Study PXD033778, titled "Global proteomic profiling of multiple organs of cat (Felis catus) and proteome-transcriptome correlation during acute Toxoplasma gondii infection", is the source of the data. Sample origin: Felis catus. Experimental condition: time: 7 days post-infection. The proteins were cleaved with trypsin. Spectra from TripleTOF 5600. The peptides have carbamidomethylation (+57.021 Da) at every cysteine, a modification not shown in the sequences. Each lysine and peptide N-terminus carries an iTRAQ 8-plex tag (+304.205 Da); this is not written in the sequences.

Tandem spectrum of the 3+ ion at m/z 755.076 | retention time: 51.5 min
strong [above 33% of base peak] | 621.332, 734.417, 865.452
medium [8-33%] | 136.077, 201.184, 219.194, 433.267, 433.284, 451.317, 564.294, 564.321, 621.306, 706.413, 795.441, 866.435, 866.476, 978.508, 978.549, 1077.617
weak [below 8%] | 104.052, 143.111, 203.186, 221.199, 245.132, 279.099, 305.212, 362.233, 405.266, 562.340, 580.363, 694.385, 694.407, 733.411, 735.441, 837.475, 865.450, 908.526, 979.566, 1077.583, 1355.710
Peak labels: 104.052 immonium M, 136.077 immonium Y, 245.132 internal IM, 279.099 internal YD, 305.212 tag ion, 362.233 b1, 433.267 b2, 451.317 y1, 562.340 y2-H2O, 564.321 b3, 580.363 y2, 621.332 b4, 694.407 y3, 734.417 b5, 795.441 y4, 865.452 b6, 908.526 y5, 978.549 b7, 1077.617 b8, 1355.710 b10
Match: GAMGIMLVYDITNEK [near certain]
Chemical formula: C86[13C]14H167N23[15N]2O29S2
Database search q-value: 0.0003
Source protein: small monomeric GTPase (RAB8A, A0ABI7YTK1)
Residues: 107-121
Taxon: Felis catus
Neutral mass: 2262.206 Da
Residues whose order the peaks leave open: Y9-D10